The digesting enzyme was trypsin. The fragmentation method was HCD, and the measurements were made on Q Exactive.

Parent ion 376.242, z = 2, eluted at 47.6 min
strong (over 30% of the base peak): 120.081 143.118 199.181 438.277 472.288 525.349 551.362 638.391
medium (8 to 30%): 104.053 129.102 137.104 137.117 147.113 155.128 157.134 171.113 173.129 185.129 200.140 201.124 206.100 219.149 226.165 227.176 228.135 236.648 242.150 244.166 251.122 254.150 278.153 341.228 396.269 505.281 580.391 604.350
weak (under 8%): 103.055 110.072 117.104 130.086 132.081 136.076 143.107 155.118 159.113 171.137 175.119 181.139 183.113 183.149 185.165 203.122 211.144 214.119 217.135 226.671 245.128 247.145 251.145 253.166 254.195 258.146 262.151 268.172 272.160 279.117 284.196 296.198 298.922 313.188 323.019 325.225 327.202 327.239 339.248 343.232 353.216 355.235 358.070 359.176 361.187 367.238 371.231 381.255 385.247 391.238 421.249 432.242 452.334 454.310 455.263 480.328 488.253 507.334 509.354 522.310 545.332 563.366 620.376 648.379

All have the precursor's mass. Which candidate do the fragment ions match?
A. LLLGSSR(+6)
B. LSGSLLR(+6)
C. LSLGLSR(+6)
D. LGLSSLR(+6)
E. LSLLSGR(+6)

The answer is C, LSLGLSR(+6).

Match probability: 95%
Ion assignments:
* 638.391 = y6
* 551.362 = y5
* 438.277 = y4
* 173.129 = a2
* 201.124 = b2
* 181.139 = y1
* 353.216 = b4-H2O
* 251.145 = y2-NH3
* 381.255 = y3
* 183.113 = b2-H2O
* 284.196 = int(LGL)
* 421.249 = y4-NH3
* 258.146 = int(SLG)
* 268.172 = y2
* 367.238 = p-H2O++
* 343.232 = a4
* 296.198 = b3-H2O
* 371.231 = b4